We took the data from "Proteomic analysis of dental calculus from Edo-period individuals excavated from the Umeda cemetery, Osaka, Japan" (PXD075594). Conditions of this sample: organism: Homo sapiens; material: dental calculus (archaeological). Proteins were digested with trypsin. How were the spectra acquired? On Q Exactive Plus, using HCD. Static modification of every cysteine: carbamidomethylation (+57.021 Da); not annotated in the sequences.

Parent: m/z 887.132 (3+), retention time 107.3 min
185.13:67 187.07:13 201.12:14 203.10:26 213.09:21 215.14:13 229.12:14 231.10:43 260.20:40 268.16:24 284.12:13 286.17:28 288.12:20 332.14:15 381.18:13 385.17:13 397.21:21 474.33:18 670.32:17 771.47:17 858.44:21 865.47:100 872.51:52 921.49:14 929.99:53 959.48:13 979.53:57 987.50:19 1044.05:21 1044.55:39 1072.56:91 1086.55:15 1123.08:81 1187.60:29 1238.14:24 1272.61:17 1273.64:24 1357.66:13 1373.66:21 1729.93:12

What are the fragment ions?
y2 +LK at 260.20, y4 +TI at 474.33, y8 at 872.51, y16 at 1729.93, y16^2 at 865.47, y17^2 +E at 929.99, y18^2 +V at 979.53, y19^2 +E at 1044.05, y20^2 +G at 1072.56, y21^2 +T at 1123.08, y22^2 +E at 1187.60, y23^2 +T at 1238.14, y24^2 +A at 1273.64, b2 +IA at 185.13, b3 +T at 286.17, b3-H2O at 268.16, b4-H2O at 397.21, int(GE) at 187.07, int(EV-CO) at 201.12, int(TE-CO) at 203.10, int(TE-H2O) at 213.09, int(TI) at 215.14, int(EV) at 229.12, int(TE) at 231.10, int(ETG) at 288.12, int(TET) at 332.14, int(ADTP) at 385.17, y19^2+i at 1044.55

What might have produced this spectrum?
IATETGEVEPAFSRLADTPAETILK (prob. 0.99)

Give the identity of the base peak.
Peak at m/z 865.47, assigned y16^2: the last 16 residues (PAFSRLADTPAETILK), charge 2+.

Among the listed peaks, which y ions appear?
y2, y4, y8, y16, y17, y18, y19, y20, y21, y22, y23 and y24.

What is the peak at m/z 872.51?
m/z 872.51 is identified as y8, representing the last 8 residues (TPAETILK), charge 1+.

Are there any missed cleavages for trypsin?
missed=1; after R14.